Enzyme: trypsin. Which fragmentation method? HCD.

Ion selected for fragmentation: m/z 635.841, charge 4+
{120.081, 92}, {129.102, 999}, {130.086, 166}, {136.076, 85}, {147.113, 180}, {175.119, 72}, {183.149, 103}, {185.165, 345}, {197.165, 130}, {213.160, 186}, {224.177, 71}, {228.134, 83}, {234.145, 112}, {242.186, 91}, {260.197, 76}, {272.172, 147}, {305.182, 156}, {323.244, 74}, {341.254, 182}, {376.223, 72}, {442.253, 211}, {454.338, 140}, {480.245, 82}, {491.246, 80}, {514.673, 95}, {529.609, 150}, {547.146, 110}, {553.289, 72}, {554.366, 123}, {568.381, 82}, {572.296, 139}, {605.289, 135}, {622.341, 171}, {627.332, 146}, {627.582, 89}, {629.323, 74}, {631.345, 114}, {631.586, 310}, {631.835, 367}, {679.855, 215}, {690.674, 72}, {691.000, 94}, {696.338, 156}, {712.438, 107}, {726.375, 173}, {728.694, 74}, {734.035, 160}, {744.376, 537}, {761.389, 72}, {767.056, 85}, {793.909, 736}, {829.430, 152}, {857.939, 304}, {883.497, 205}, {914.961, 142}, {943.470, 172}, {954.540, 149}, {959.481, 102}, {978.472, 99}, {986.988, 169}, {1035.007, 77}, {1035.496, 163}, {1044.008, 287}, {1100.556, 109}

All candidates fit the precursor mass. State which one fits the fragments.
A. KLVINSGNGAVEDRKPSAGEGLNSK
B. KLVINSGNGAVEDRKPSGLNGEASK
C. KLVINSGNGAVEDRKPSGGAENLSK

The peptide is KLVINSGNGAVEDRKPSGLNGEASK (B). Matched b and y ions per candidate: 30 for A, 33 for B and 31 for C.

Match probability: 0.99
Peak labels:
- 147.11: y1
- 234.15: y2
- 305.18: y3
- 491.25: y5
- 605.29: y6
- 959.48: y10
- 480.25: y10^2
- 622.34: y12^2
- 679.86: y13^2
- 744.38: y14^2
- 793.91: y15^2
- 529.61: y15^3
- 829.43: y16^2
- 553.29: y16^3
- 857.94: y17^2
- 572.30: y17^3
- 914.96: y18^2
- 943.47: y19^2
- 629.32: y19^3
- 986.99: y20^2
- 1044.01: y21^2
- 696.34: y21^3
- 1100.56: y22^2
- 734.04: y22^3
- 767.06: y23^3
- 242.19: b2
- 341.25: b3
- 454.34: b4
- 568.38: b5
- 712.44: b7
- 883.50: b9
- 442.25: b9^2
- 954.54: b10
- 129.10: y1-18
- 130.09: y1-17
- 978.47: y20-17^2
- 1035.01: y21-18^2
- 1035.50: y21-17^2
- 224.18: b2-18
- 323.24: b3-18
- 631.59: parent-17^4
- 185.17: int LV-28
- 213.16: int LV
- 228.13: int IN
- 631.84: parent-17^4 13C